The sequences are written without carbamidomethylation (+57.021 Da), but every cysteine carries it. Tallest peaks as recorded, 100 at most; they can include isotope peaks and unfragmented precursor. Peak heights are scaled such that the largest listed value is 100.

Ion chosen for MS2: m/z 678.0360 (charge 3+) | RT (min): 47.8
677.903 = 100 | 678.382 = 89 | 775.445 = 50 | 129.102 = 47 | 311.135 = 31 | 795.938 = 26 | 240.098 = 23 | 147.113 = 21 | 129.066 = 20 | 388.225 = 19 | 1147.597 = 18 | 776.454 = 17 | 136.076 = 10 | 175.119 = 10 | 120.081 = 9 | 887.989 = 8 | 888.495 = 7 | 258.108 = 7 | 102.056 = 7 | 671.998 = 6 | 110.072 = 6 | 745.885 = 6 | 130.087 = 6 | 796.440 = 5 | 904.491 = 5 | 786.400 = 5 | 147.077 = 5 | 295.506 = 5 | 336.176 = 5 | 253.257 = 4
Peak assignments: 175.119 y1 +R, 775.445 y7, 388.225 y7++, 904.491 y8 +E, 1147.597 y10 +DK, 795.938 y14++, 887.989 y16++ +AI, 258.108 b2 +EQ, 240.098 b2-H2O, 311.135 b3-H2O, 102.056 a1, 120.081 imm F, 776.454 y7 iso1, 796.440 y14++ iso1, 888.495 y16++ iso1
Best match: EQAIAMLKDKEPGSFIVR
Confidence in the match: probable, 90%
Mods: none
Chemical formula: C90H150N24O27S
Mass error: +1.9 ppm
Backbone bonds with an ion: 6 of 17
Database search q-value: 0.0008
Residues the ladder does not order: E1-Q2, A3-I4, A5-K8, D9-K10, P12-V17

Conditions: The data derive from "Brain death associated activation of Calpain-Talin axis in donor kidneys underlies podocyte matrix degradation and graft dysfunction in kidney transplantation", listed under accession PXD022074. Biological source: Homo sapiens. The sample: run type: fraction series; material: kidney cortex biopsy, pooled; fraction: gel slice 06. Digestion was done with trypsin. Spectrometer: Q Exactive HF.